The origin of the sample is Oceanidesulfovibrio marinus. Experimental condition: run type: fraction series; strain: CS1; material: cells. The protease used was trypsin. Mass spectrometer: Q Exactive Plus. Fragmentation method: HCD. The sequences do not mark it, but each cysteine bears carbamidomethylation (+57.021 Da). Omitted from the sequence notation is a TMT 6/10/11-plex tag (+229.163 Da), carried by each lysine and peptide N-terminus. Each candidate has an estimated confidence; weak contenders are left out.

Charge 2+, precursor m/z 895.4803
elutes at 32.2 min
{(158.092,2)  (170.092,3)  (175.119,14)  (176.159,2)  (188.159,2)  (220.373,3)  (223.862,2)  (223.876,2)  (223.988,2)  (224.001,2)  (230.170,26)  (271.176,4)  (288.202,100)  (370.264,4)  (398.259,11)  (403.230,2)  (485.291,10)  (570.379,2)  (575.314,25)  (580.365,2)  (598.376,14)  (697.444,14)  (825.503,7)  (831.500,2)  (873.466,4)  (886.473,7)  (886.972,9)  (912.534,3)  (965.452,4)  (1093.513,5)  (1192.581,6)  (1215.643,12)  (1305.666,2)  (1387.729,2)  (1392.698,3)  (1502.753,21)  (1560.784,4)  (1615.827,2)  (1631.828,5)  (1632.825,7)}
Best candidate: PASLVQSSTDATDLR
Confidence: high
Also possible: -
Chemical formula: C72[13C]4H129N20[15N]O28 | Matched intensity: 89% | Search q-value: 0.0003 | Observed mass: 1788.946 Da | Order taken from the database: P1-A2, S8-D10, A11-T12
Annotation: 175.119 y1, 288.202 y2, 403.230 y3, 575.314 y5, 965.452 y9, 1093.513 y10, 1192.581 y11, 1305.666 y12, 1392.698 y13, 398.259 b2, 485.291 b3, 598.376 b4, 697.444 b5, 825.503 b6, 912.534 b7, 1215.643 b10, 1387.729 b12, 1502.753 b13, 1615.827 b14, 158.092 y1-17, 271.176 y2-17, 580.365 b4-18, 370.264 a2, 570.379 a4, 886.473 precursor-18^2+, 886.972 precursor-17^2+, 230.170 whole tag